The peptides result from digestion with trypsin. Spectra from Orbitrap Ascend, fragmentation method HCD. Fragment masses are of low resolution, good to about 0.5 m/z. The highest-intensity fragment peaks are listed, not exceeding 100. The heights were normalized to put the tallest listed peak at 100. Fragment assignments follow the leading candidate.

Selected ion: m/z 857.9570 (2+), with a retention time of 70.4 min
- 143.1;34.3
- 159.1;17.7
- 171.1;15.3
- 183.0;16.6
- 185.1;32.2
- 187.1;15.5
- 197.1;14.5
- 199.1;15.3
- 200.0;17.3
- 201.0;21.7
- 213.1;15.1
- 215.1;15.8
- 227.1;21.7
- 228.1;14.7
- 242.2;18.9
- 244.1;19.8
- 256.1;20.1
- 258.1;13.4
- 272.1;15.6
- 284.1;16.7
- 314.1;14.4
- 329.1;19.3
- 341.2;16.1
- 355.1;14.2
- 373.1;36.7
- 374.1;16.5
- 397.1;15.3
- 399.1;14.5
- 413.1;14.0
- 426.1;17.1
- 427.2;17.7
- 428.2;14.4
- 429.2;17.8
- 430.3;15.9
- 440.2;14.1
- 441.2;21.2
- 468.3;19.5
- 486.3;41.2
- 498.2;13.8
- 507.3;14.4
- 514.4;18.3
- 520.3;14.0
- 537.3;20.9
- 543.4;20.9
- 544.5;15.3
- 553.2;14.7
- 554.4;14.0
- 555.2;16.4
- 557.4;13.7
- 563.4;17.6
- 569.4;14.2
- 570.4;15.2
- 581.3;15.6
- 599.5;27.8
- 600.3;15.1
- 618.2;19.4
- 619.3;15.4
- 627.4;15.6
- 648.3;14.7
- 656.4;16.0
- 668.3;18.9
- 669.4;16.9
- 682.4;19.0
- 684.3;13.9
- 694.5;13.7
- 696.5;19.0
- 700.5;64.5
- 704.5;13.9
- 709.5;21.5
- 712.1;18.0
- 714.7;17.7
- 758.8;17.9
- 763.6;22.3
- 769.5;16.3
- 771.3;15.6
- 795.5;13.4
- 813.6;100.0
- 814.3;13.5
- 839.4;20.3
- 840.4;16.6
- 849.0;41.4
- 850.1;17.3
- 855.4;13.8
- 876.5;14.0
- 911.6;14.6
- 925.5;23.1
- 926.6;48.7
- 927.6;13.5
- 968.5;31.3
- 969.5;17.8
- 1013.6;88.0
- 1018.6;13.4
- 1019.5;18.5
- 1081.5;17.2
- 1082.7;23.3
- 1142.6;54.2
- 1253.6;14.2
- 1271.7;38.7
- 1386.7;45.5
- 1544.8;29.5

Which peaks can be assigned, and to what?
185.1 (y1 +R(+10)), 272.1 (y2 +S), 373.1 (y3 +T), 486.3 (y4 +L), 599.5 (y5 +L), 700.5 (y6 +T), 813.6 (y7 +L), 926.6 (y8 +I), 1013.6 (y9 +S), 507.3 (y9 2+), 1142.6 (y10 +E), 1271.7 (y11 +E), 1386.7 (y12 +D), 1544.8 (y14 +GT), 171.1 (b2 +GL), 228.1 (b3 +G), 329.1 (b4 +T), 468.3 (y4-H2O), 426.1 (b5-H2O), 555.2 (b6-H2O), 684.3 (b7-H2O), 771.3 (b8-H2O), 143.1 (a2), 849.0 (precursor-H2O 2+), 927.6 (y8 M+1)

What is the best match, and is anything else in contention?
GLGTDEESILTLLTSR(+10) 99%

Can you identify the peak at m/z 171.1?
It is b2 at m/z 171.1: the first 2 residues (GL), charge 1+.

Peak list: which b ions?
b2, b3 and b4.

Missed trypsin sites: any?
No site was missed.